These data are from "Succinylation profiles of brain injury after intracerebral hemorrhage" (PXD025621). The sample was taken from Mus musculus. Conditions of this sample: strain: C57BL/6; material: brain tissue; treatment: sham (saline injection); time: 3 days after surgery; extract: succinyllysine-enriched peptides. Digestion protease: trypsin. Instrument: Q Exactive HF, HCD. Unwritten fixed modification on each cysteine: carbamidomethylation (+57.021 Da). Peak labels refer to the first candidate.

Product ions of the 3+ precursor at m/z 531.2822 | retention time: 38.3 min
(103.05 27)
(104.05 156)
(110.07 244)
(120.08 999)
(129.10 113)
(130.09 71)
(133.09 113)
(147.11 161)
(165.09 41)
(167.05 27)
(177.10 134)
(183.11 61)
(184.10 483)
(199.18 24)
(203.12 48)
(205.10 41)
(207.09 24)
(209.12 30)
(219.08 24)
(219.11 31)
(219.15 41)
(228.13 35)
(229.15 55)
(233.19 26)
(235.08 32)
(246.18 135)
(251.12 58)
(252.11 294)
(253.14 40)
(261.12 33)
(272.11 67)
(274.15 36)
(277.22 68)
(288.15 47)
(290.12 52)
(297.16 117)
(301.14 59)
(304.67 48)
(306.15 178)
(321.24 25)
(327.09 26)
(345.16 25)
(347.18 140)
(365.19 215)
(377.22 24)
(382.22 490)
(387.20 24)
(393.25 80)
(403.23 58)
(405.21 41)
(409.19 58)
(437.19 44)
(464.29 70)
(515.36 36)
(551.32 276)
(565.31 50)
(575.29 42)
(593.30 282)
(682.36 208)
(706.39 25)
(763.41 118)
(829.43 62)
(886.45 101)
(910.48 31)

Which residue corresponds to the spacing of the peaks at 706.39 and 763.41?
The gap amounts to 57.02; the matching residue is glycine (G) at residue mass 57.02.

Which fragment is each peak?
104.05 = immonium M, 110.07 = immonium H, 120.08 = immonium F, 129.10 = y1-H2O, 130.09 = y1-NH3, 147.11 = y1, 177.10 = internal GF-CO, 205.10 = internal GF, 219.08 = internal MS, 219.11 = internal AF, 228.13 = internal NL, 229.15 = y2-NH3, 235.08 = b2-NH3, 246.18 = y2, 252.11 = b2, 272.11 = internal MSA-H2O, 288.15 = b4-H2O²⁺, 290.12 = internal MSA, 297.16 = b4²⁺, 306.15 = internal SAF, 347.18 = b3-H2O, 365.19 = b3, 393.25 = y3, 405.21 = internal SAFV, 437.19 = internal FMSA, 464.29 = y4, 551.32 = y5, 565.31 = a4, 575.29 = b4-H2O, 593.30 = b4, 682.36 = y6, 706.39 = b5, 763.41 = b6, 829.43 = y7, 886.45 = y8, 910.48 = b7

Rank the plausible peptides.
HNLK[Succinyl]LGFMSAFVK
Estimated confidence: secure
Close rivals: -

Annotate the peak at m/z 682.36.
The peak at m/z 682.36 is the ion y6, which here means the last 6 residues (MSAFVK), charge 1+.

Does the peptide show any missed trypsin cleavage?
No, none.

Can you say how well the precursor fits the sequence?
Taking 531.2816 as the calculated m/z, the error equals +1.2 ppm.